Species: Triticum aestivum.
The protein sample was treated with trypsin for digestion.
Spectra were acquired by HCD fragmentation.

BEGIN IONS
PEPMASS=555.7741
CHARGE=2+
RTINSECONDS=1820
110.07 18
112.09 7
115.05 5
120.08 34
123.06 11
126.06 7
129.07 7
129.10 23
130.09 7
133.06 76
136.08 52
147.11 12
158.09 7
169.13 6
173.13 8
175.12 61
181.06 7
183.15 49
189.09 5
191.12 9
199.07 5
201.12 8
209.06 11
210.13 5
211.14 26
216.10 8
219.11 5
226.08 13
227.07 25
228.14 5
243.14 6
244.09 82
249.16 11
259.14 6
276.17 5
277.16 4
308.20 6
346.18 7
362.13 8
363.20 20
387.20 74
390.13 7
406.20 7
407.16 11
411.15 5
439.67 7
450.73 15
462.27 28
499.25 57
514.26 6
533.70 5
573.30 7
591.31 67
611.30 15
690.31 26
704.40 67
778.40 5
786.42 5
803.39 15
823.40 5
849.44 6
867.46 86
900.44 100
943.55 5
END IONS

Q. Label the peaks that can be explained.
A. 867.46 y7 | 244.09 b2 | 704.40 y6 | 591.31 y5 | 175.12 y1 | 136.08 immonium Y | 462.27 y4 | 227.07 b2-NH3 | 363.20 y3 | 226.08 b2-H2O | 407.16 b3 | 249.16 internal YL-CO | 216.10 a2 | 158.09 y1-NH3 | 346.18 y3-NH3 | 406.20 internal YLE | 390.13 b3-NH3 | 112.09 immonium R-NH3 | 573.30 y5-H2O | 849.44 y7-H2O | 259.14 y2-NH3 | 243.14 internal LE | 189.09 internal ST | 276.17 y2 | 277.16 internal YL

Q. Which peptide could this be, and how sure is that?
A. DQYLEVSTR
ID confidence: firm
Other contenders: none

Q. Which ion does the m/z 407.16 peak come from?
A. At m/z 407.16: b3, corresponding to the first 3 residues (DQY), charge 1+.

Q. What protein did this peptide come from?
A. Alpha-glucosidase (LOC123059949, A0A3B6E9R7), residues 178 to 186 (shared; other genes: 2).

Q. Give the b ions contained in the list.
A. b2 and b3.